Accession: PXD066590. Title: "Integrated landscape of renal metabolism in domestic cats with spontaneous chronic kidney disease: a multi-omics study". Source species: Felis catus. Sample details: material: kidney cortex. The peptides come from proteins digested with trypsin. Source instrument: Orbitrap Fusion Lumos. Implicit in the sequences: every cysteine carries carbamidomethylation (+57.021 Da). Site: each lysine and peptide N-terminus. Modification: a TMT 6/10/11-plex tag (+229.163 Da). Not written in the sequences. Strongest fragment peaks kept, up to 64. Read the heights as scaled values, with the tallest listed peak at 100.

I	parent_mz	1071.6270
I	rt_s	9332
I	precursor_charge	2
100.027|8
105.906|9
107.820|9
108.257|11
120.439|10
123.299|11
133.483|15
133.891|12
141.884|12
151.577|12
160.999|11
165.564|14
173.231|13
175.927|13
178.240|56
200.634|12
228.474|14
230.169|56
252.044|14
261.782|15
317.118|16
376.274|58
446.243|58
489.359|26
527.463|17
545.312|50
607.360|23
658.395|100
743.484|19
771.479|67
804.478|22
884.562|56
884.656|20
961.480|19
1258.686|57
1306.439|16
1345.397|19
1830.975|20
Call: TDVLILPEEVEWIK
How sure: 0.99
PTMs: only the fixed ones | Elemental formula: C95[13C]8H166N18[15N]2O28 | Monoisotopic mass: 2141.2390 Da | Intensity explained: 57% | Cleavages seen: 8 of 13 | Protein: Aminopeptidase (ERAP1, A0ABI7WVQ6) | Residues: 622-635 | Order not shown by the fragments: T1-D2, P7-V10, E11-W12
Peaks accounted for: 230.169 -> cleaved tag, 376.274 -> y1, 446.243 -> b2, 489.359 -> y2, 545.312 -> b3, 658.395 -> b4, 743.484 -> a5, 771.479 -> b5, 804.478 -> y4, 884.562 -> b6, 1258.686 -> y8